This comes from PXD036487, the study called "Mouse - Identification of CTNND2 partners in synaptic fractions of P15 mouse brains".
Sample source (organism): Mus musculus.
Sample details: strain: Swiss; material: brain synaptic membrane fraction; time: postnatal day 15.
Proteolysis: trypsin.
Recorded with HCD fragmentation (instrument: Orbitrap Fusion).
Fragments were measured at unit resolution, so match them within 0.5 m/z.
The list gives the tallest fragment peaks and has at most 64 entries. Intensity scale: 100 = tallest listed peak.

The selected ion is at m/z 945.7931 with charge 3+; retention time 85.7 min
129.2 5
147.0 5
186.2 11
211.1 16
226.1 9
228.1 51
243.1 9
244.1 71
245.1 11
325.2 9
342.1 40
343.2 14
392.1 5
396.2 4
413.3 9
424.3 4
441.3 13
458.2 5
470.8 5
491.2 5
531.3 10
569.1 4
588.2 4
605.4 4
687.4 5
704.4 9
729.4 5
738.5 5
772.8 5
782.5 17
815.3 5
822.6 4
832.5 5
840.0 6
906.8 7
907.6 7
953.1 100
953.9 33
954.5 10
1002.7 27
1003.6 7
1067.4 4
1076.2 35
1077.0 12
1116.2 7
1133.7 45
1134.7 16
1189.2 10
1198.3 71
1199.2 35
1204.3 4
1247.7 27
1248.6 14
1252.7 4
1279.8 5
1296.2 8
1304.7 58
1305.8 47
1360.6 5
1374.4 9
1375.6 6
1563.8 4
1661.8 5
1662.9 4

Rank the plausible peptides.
{"VQNVEDFVPEDGLDRSFLEDTSVPK": "99%"}

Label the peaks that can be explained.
[(147.0, "y1"), (244.1, "y2"), (343.2, "y3"), (531.3, "y5"), (1563.8, "y14"), (782.5, "y14++"), (840.0, "y15++"), (953.1, "y17++"), (1002.7, "y18++"), (1076.2, "y19++"), (1133.7, "y20++"), (1198.3, "y21++"), (1247.7, "y22++"), (1304.7, "y23++"), (228.1, "b2"), (342.1, "b3"), (441.3, "b4"), (226.1, "y2-H2O"), (325.2, "y3-H2O"), (1661.8, "y15-NH3"), (1189.2, "y21-H2O++"), (211.1, "b2-NH3"), (815.3, "b7-NH3"), (413.3, "y4-NH3 or a4"), (1662.9, "y15-NH3 isotope")]

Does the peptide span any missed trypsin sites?
1, namely after R15.

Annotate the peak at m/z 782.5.
The annotation at m/z 782.5 is y14++, which stands for the last 14 residues (GLDRSFLEDTSVPK), charge 2+.

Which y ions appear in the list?
y1, y2, y3, y5, y14, y15, y17, y18, y19, y20, y21, y22 and y23.

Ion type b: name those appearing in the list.
b2, b3 and b4.